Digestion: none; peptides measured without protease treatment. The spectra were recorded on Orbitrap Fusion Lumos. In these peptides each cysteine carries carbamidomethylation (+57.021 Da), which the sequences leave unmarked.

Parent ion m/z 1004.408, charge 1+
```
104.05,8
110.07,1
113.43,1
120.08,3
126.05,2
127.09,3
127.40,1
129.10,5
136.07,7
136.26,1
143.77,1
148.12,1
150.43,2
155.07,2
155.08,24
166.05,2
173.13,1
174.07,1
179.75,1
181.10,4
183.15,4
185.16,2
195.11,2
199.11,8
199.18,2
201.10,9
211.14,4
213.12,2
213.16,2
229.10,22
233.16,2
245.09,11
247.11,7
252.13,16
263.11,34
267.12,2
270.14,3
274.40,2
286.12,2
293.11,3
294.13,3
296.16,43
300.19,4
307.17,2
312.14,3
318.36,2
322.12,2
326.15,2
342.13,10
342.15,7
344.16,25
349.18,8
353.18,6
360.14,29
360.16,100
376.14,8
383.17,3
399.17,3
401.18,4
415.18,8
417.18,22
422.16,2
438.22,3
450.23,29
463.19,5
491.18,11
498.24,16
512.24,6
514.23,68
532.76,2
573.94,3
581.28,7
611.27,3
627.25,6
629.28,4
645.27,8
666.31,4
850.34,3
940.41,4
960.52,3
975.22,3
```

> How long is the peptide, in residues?
Peptide length = 9 residues.

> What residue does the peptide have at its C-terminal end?
The residue is methionine (M).

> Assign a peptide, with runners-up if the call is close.
MPMMPGPPM(+15.99) (99%)

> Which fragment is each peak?
- y3, 360.16
- y5, 514.23
- y3-CH4SO, 296.16
- y2, 263.11
- b3, 360.14
- y5-CH4SO, 450.23
- int PG, 155.08
- y4, 417.18
- b2, 229.10
- int PGP, 252.13
- b4, 491.18
- y2-H2O, 245.09
- a2, 201.10
- int PGPP, 349.18
- y2-CH4SO, 199.11
- imm M, 104.05
- y3-H2O, 342.15
- y6-CH4SO, 581.28
- y4-CH4SO, 353.18
- b6-H2O, 627.25
- a4, 463.19
- int PG-CO, 127.09
- int PMMPGP, 611.27
- int MPGP, 383.17
- y4-H2O, 399.17
- int MPG, 286.12
- int PP, 195.11
- y1, 166.05

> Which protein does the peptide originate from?
U1 small nuclear ribonucleoprotein C (SNRPC, P09234, Homo sapiens), residues 130 to 138.

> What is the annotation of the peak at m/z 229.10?
The ion b2 accounts for m/z 229.10: the first 2 residues (MP), charge 1+.

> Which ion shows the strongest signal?
m/z 360.16 is y3: the last 3 residues (PPM), charge 1+.